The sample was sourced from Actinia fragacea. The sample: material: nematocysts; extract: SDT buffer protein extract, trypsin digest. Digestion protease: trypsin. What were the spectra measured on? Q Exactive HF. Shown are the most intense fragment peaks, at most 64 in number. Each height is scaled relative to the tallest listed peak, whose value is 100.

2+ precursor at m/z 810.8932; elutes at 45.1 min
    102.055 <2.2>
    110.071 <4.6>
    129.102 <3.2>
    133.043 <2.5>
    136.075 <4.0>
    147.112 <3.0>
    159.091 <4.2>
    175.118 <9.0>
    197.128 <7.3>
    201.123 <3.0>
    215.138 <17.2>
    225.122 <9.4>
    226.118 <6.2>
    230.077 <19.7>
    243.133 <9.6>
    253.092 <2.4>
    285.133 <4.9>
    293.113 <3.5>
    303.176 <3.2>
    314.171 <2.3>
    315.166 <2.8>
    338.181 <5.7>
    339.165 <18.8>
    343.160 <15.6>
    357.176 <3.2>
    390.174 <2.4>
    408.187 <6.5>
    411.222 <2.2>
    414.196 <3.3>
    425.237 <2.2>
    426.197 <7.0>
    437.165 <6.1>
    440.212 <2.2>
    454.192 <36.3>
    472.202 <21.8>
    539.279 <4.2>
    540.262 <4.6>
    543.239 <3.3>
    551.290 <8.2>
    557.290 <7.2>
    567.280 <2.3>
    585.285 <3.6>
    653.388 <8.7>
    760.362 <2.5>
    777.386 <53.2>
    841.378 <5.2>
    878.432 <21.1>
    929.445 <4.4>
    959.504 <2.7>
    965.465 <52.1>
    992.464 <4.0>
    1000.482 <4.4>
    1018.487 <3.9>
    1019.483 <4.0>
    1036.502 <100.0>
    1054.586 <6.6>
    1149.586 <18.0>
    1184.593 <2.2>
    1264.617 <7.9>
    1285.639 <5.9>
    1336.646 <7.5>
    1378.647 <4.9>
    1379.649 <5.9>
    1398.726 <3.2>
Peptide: ELNDIASTPENVYR, 99%
Mods: none; Monoisotopic mass: 1619.7791 Da; Share of listed intensity explained: 76%; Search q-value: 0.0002; Protein match: Uncharacterized protein LOC116307005 (LOC116307005, A0A6P8J4T9); Position in protein: 5543-5556; Observed mass: 1619.772 Da
Fragment annotation: 1036.502: y9, 777.386: y6, 965.465: y8, 454.192: b4-18, 472.202: b4, 878.432: y7, 230.077: internal-ND, 339.165: b3-18, 1149.586: y10, 215.138: a2, 343.160: internal-LND, 243.133: b2, 225.122: b2-18, 175.118: y1, 551.290: y4, 1264.617: y11, 557.290: a5, 1379.649: y12 iso1, 338.181: y2, 1378.647: y12, 1019.483: y9-17, 136.075: immonium Y, 1018.487: y9-18, 585.285: b5, 414.196: internal-NDIA, 357.176: b3, 760.362: y6-17, 567.280: b5-18, 440.212: internal-PENV, 102.055: a1